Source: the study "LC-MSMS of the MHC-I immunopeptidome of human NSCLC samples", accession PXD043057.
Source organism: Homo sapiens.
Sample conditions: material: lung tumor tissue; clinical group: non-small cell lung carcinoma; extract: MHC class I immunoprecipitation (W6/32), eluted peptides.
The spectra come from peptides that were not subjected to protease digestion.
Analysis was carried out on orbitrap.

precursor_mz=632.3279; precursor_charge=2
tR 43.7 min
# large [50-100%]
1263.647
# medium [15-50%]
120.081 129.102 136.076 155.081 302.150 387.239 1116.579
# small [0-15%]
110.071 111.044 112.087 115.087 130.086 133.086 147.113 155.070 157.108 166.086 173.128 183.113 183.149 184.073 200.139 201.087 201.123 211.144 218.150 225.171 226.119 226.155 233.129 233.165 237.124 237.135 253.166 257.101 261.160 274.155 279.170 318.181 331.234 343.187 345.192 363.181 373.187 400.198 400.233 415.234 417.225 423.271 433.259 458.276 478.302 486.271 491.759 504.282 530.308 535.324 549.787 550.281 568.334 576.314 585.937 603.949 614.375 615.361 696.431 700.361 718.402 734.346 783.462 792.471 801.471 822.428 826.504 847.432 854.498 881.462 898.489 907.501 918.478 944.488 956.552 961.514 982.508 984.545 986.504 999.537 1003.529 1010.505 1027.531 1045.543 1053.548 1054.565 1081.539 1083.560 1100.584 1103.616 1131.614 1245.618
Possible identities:
1) YPRIPRDEAF, very high
Mods: none | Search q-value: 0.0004 | From protein: Signal transducer and activator of transcription 2 (STAT2, P52630) | Position in protein: 665-674 | Precursor neutral mass: 1262.641 Da
Explained peaks: 1263.647 is p+, 120.081 is immonium F, 136.076 is immonium Y, 898.489 is b7+, 1083.560 is y9-NH3+, 734.346 is y6+, 881.462 is b7-NH3+, 847.432 is y7+, 1010.505 is b8-NH3+, 166.086 is y1+, 1027.531 is b8+, 1100.584 is y9+, 999.537 is a8+, 986.504 is y8-NH3+, 783.462 is b6+, 417.225 is b3+, 112.087 is immonium R-NH3, 1003.529 is y8+, 530.308 is b4+, 1081.539 is b9-NH3+, 233.129 is a2+, 237.124 is y2+, 400.198 is b3-NH3+, 549.787 is b9++